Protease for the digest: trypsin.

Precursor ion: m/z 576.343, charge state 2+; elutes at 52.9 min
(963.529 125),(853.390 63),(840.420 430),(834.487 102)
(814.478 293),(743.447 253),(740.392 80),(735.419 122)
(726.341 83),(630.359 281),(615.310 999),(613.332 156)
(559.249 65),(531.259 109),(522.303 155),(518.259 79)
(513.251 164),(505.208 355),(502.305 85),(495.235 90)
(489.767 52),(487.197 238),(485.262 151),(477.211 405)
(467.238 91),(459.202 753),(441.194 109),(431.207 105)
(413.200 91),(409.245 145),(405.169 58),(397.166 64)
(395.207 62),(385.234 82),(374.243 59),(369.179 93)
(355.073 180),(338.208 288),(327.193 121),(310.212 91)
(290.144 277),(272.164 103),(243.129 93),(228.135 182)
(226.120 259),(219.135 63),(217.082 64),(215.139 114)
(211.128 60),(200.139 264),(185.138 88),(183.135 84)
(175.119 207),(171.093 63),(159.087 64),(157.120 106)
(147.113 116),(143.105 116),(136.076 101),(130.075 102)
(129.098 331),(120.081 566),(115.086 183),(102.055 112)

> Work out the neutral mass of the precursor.
Applying (m/z − 1.00728) × 2 yields 1150.671 Da.

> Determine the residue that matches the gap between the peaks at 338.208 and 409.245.
Gap 71.037: alanine (A), residue mass 71.037.

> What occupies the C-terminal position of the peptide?
Lysine (K).

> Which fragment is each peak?
147.11 (y1), 374.24 (y3), 502.31 (y4), 630.36 (y5), 743.45 (y6), 814.48 (y7), 338.21 (b3), 409.25 (b4), 613.33 (y5-NH3), 310.21 (a3)

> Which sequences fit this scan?
[Gln->pyro-Glu]-QLIALQQNIK
Conf.: confident, 99%
Runners-up: none close

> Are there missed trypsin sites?
Missed sites: 0.

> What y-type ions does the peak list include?
y1, y3, y4, y5, y6 and y7.

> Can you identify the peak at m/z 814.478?
m/z 814.478, ion y7, the last 7 residues (ALQQNIK), charge 1+.